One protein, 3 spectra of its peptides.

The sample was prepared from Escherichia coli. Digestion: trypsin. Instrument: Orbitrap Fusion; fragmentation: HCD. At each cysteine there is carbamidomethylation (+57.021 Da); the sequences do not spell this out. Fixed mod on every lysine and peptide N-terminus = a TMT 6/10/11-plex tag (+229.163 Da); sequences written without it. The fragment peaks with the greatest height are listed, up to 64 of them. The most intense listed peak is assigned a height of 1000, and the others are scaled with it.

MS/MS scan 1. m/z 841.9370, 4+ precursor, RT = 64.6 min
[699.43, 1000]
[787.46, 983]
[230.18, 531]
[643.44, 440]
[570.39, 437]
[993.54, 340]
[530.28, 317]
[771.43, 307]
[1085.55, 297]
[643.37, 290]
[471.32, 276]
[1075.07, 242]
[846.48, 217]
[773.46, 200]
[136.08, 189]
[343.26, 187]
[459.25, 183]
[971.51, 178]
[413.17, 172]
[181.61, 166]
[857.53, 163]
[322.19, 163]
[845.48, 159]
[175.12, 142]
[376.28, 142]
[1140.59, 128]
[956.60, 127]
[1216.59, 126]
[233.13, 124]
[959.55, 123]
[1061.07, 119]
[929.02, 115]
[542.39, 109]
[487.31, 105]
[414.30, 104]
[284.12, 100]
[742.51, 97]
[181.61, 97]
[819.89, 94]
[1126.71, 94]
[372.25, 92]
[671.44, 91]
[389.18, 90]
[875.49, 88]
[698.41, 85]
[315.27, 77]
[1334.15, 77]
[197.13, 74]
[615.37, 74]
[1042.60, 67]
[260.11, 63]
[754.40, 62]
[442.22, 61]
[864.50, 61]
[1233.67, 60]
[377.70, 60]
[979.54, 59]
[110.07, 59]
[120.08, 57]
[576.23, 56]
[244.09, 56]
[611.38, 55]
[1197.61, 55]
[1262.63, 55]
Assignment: IAGVEPYQEKPGEEYMNEAQLAHFR [99%]
Marked peaks:
  110.07 H immonium
  120.08 F immonium
  136.08 Y immonium
  175.12 y1
  244.09 int(NE)
  284.12 int(PGE)
  315.27 a1
  322.19 y2
  343.26 b1
  377.70 y6-NH3++
  389.18 int(PYQ)
  413.17 int(PGEE)
  414.30 b2
  442.22 y3-NH3
  459.25 y3
  471.32 b3
  487.31 int(EK)
  530.28 y4
  542.39 a4
  570.39 b4
  576.23 int(PGEEY)
  615.37 int(QEK)
  643.37 y5
  671.44 a5
  699.43 b5
  754.40 y6-NH3
  771.43 y6
  787.46 b10++
  864.50 b12++
  875.49 int(PYQEK)
  929.02 b13++
  959.55 b7
  971.51 y8
  993.54 b14++
  1075.07 b15++
  1085.55 y9
  1140.59 b16++
  1197.61 b17++
  1216.59 y10

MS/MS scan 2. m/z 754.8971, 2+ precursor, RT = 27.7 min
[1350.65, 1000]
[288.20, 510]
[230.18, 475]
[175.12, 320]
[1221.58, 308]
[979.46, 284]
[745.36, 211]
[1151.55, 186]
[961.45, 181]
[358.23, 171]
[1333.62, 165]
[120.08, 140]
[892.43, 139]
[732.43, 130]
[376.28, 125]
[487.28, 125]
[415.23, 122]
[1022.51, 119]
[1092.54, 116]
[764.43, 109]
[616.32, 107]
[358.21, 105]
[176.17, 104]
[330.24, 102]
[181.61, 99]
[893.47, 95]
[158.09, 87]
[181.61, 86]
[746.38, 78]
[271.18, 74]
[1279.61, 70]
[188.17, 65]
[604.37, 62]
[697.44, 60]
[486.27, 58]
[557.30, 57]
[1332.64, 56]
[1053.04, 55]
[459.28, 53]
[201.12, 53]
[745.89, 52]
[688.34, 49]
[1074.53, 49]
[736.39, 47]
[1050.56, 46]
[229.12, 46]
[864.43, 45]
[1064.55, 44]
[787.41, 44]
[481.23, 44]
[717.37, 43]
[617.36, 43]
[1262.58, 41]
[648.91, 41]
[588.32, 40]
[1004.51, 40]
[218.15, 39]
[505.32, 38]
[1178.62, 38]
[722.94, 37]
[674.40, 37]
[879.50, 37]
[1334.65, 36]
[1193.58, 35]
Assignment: QEEEFSLELR [99%]
Marked peaks:
  120.08 F immonium
  158.09 y1-NH3
  175.12 y1
  201.12 int(SL)
  271.18 y2-NH3
  288.20 y2
  330.24 a1
  358.23 b1
  459.28 a2
  487.28 b2
  588.32 a3
  616.32 b3
  617.36 y5
  745.36 b4
  745.89 p-H2O++
  746.38 p-NH3++
  764.43 y6
  864.43 a5
  892.43 b5
  893.47 y7
  961.45 b6-H2O
  979.46 b6
  1004.51 y8-H2O
  1022.51 y8
  1064.55 a7
  1074.53 b7-H2O
  1092.54 b7
  1151.55 y9
  1221.58 b8
  1334.65 b9

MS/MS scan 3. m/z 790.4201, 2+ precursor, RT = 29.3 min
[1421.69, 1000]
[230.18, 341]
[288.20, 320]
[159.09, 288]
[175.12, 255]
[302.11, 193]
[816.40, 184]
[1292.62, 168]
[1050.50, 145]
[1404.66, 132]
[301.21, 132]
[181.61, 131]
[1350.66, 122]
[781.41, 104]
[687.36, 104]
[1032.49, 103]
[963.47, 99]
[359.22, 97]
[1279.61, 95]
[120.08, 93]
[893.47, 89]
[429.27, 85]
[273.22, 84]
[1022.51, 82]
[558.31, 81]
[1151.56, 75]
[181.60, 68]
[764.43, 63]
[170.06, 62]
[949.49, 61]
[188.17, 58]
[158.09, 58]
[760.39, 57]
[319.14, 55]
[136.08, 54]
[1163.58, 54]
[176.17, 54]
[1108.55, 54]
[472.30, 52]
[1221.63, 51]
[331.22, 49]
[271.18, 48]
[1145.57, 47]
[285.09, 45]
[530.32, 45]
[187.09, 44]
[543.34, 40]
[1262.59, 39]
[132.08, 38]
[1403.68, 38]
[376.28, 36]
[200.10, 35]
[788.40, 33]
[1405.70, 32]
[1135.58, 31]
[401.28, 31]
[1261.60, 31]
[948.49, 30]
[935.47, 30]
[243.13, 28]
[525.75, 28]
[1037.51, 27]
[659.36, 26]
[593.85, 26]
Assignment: AQEEEFSLELR [99%]
Marked peaks:
  120.08 F immonium
  158.09 y1-NH3
  175.12 y1
  243.13 int(LE)
  271.18 y2-NH3
  288.20 y2
  301.21 b1
  401.28 a2
  429.27 b2
  530.32 y4
  558.31 b3
  687.36 b4
  764.43 y6
  781.41 p-H2O++
  788.40 a5
  816.40 b5
  893.47 y7
  935.47 a6
  963.47 b6
  1022.51 y8
  1032.49 b7-H2O
  1050.50 b7
  1135.58 a8
  1145.57 b8-H2O
  1151.56 y9
  1163.58 b8
  1261.60 y10-H2O
  1262.59 y10-NH3
  1279.61 y10
  1292.62 b9
  1405.70 b10

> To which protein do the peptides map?
RNA polymerase-binding transcription factor DksA (dksA, P0ABS3).

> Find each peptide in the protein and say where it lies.
IAGVEPYQEKPGEEYMNEAQLAHFR (17-41), AQEEEFSLELR (77-87), QEEEFSLELR (78-87).

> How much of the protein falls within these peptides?
Together they cover 36 out of 151 residues (24%).